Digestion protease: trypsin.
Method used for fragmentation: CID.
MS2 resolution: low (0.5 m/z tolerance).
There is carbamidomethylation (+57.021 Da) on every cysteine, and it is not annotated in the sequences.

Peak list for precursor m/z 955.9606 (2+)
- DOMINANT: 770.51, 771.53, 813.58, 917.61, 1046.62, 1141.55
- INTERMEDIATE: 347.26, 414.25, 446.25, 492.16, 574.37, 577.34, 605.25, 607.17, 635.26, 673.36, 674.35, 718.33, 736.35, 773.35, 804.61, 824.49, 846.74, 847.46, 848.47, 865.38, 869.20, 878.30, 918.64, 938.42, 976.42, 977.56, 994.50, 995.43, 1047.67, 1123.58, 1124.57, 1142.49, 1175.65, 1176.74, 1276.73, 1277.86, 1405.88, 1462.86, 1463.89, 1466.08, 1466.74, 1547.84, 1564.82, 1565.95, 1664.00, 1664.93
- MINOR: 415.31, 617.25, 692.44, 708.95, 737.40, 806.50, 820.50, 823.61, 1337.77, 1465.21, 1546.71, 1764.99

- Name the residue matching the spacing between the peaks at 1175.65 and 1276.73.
  The two peaks differ by 101.08; this matches threonine (T), residue mass 101.05.

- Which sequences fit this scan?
  1) GVEYGETEEFPVQVVTK (prob. 90%)

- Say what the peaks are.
  347.26 (y3); 446.25 (y4); 574.37 (y5); 617.25 (b6-H2O); 635.26 (b6); 673.36 (y6); 718.33 (b7-H2O); 736.35 (b7); 737.40 (b7+i); 770.51 (y7); 771.53 (y7+i); 804.61 (y14-H2O^2); 813.58 (y14^2); 847.46 (b8-H2O); 848.47 (b8-H2O+i); 865.38 (b8); 878.30 (y15^2); 917.61 (y8); 918.64 (y8+i); 976.42 (b9-H2O); 977.56 (b9-H2O+i); 994.50 (b9); 995.43 (b9+i); 1046.62 (y9); 1047.67 (y9+i); 1123.58 (b10-H2O); 1124.57 (b10-H2O+i); 1141.55 (b10); 1142.49 (b10+i); 1175.65 (y10); 1176.74 (y10+i); 1276.73 (y11); 1277.86 (y11+i); 1337.77 (b12); 1405.88 (y12); 1462.86 (y13); 1463.89 (y13+i); 1546.71 (b14-H2O); 1547.84 (b14-NH3); 1564.82 (b14); 1565.95 (b14+i); 1764.99 (b16)

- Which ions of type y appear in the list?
  y3, y4, y5, y6, y7, y8, y9, y10, y11, y12, y13, y14 and y15.